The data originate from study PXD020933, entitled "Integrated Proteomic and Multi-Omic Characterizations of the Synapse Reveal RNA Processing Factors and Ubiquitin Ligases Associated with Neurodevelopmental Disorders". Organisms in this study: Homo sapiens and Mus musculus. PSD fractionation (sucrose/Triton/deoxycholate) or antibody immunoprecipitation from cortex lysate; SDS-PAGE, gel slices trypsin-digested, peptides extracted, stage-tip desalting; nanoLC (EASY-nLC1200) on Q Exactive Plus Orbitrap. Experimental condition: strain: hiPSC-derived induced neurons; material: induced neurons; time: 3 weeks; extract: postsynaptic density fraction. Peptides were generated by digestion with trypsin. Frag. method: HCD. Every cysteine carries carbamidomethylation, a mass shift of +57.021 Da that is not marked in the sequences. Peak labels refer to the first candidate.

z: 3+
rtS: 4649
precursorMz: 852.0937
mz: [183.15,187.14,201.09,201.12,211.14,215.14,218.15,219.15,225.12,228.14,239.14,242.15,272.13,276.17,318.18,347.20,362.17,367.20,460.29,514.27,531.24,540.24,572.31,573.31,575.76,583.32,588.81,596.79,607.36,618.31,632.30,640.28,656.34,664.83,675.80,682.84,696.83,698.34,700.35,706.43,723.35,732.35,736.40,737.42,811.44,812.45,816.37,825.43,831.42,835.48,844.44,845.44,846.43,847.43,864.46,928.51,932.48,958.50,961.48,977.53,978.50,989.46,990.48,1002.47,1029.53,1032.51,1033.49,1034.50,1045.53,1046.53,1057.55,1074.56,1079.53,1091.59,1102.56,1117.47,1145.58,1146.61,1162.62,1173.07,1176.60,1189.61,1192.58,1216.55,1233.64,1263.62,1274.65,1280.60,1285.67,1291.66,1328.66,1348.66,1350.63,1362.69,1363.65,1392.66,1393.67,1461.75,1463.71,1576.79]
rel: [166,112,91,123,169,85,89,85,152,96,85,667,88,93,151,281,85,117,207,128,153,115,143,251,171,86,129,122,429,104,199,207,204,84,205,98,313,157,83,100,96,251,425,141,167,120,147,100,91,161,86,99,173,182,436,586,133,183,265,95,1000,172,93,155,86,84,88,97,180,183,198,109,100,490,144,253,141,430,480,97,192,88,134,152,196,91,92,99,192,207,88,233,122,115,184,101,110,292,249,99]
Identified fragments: [(276.17, "y2 +TR"), (347.20, "y3 +A"), (460.29, "y4 +L"), (607.36, "y5 +F"), (736.40, "y6 +E"), (864.46, "y7 +Q"), (978.50, "y8 +N"), (1091.59, "y9 +L"), (1162.62, "y10 +A"), (1291.66, "y11 +E"), (1362.69, "y12 +A"), (211.14, "b2 +LP"), (583.32, "b5 +SER"), (811.44, "b7 +LD"), (958.50, "b8 +F"), (1045.53, "b9 +S"), (1192.58, "b10 +M(ox)"), (596.79, "b10^2+"), (632.30, "b11^2+ +A"), (1392.66, "b12 +E"), (696.83, "b12^2+"), (732.35, "b13^2+ +A"), (847.43, "y7-NH3"), (961.48, "y8-NH3"), (1074.56, "y9-NH3"), (573.31, "y10-NH3^2+"), (1274.65, "y11-NH3"), (514.27, "b9-H2O^2+"), (723.35, "b13-H2O^2+"), (183.15, "a2"), (201.09, "internal-AE"), (228.14, "internal-LN"), (272.13, "internal-AEA"), (1046.53, "b9 isotope"), (1393.67, "b12 isotope")]
Top candidate: LPSERLDFSM(ox)AEALNQEFLATR
Est. probability: 99%
Elemental formula: C111H176N30O37S
Share of listed intensity explained: 44%
Backbone bonds with an ion: 16 of 21
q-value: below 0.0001
Order not fixed by the main ion series: L1-P2, S3-R5, L6-D7, T21-R22